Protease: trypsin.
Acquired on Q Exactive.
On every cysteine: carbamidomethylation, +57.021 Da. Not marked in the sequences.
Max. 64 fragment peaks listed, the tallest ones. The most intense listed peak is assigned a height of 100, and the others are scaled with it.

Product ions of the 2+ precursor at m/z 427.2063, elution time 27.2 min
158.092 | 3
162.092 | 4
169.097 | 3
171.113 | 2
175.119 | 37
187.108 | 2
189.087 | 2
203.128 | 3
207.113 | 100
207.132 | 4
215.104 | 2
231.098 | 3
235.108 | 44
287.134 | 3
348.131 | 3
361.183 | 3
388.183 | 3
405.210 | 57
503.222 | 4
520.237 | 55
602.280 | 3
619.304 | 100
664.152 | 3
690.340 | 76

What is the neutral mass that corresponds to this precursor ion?
Result 852.398 Da; calc: (m/z − 1.00728) × 2.

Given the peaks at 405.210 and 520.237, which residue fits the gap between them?
A difference of 115.027 is observed; it matches aspartate (D), residue mass 115.027.

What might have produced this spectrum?
YAVDTER (confidence 99%)

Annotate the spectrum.
158.092 -> y1-NH3, 171.113 -> internal AV, 175.119 -> y1, 187.108 -> internal VD-CO, 207.113 -> a2, 215.104 -> internal VD, 231.098 -> internal TE, 235.108 -> b2, 287.134 -> y2-NH3, 388.183 -> y3-NH3, 405.210 -> y3, 520.237 -> y4, 602.280 -> y5-NH3, 619.304 -> y5, 690.340 -> y6